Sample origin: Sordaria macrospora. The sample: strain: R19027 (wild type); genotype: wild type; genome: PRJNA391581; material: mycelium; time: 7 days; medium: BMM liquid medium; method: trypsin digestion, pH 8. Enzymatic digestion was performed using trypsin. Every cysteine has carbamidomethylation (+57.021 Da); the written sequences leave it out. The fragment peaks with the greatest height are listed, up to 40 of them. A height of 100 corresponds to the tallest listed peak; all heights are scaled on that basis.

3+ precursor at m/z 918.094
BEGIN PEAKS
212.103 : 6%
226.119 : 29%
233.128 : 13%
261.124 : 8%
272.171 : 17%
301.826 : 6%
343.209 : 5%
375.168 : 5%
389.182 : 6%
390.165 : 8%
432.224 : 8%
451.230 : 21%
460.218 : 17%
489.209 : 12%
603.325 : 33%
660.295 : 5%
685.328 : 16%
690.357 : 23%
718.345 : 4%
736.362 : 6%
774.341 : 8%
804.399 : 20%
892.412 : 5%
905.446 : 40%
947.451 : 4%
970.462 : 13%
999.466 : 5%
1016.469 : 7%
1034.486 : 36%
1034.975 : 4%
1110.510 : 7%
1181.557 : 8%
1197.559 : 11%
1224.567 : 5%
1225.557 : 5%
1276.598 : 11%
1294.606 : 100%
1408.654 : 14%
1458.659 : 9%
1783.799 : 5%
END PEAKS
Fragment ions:
- 272.171: y2
- 343.209: y3
- 603.325: y5
- 690.357: y6
- 804.399: y7
- 905.446: y8
- 1034.486: y9
- 1197.559: y10
- 1294.606: y11
- 1408.654: y12
- 389.182: b4
- 460.218: b5
- 685.328: b7
- 970.462: b10
- 1181.557: b12
- 1458.659: b14
- 1276.598: y11-18
- 432.224: a5
- 212.103: int(PN)
- 226.119: int(PQ)
- 233.128: int(PY-28)
- 261.124: int(PY)
- 375.168: int(PNY)
- 390.165: int(PYE)
- 451.230: int(PGAPQ)
- 489.209: int(PNYN)
- 660.295: int(PSTPNY)
ID: YAPGAPQPSTPNYNPYETNSPYAPR, probability 0.99
PTMs: none; Cleavages seen: 15 of 24; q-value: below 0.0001; Source protein: Protein transport protein sec16 (SMACR_02664, A0A8S9A4I7); Location: 1608-1632; Protein's organism: Sordaria macrospora; Precursor neutral mass: 2751.260 Da; Residues whose order the peaks leave open: Y1-G4, P6-Q7, P8-T10, P11-N12, P21-Y22, P24-R25